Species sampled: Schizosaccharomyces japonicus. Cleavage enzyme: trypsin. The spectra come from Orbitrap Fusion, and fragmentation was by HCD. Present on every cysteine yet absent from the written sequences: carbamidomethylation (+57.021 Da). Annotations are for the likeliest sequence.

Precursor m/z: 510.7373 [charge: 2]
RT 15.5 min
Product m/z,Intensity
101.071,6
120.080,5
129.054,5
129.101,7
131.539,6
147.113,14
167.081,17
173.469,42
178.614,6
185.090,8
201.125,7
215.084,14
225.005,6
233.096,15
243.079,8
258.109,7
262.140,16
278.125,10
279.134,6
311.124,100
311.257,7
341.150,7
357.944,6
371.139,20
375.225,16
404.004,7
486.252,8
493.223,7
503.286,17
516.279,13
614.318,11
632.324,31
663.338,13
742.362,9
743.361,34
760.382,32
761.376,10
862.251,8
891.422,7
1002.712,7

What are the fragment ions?
147.113: y1 +K
262.140: y2 +D
375.225: y3 +L
503.286: y4 +Q
632.324: y5 +E
760.382: y6 +Q
891.422: y7 +M
129.101: y1-H2O
486.252: y4-NH3
614.318: y5-H2O
743.361: y6-NH3
243.079: b2-H2O
371.139: b3-H2O
233.096: a2
258.109: internal-QE
101.071: imm(Q)

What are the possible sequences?
EMQEQLDK (prob. 0.99)